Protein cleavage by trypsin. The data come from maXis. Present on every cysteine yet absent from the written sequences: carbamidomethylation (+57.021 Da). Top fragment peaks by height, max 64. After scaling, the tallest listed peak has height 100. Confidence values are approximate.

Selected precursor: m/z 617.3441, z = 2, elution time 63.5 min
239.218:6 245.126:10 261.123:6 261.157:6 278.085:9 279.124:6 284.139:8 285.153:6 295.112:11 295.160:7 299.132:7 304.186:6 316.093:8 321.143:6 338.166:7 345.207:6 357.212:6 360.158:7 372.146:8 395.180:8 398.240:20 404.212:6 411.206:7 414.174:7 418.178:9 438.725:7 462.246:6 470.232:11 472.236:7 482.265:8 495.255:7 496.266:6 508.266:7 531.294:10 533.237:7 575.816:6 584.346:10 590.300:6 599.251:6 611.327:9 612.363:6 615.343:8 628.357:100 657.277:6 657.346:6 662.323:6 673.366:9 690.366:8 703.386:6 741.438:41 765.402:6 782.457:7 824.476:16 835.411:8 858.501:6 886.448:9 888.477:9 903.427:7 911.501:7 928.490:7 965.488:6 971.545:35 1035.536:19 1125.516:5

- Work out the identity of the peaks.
  y4+ (531.294), y5-NH3+ (611.327), y5+ (628.357), b6+ (703.386), y6+ (741.438), y7-CH4SO+ (824.476), y7+ (888.477), y8-CH4SO+ (971.545), y8+ (1035.536)

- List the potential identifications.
  1. VVFM[Oxidation]LPWLGR	0.99

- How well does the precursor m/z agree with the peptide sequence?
  Against the calculated m/z of 617.3443, the error is -0.3 ppm.

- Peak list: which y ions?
  y4, y5, y6, y7 and y8.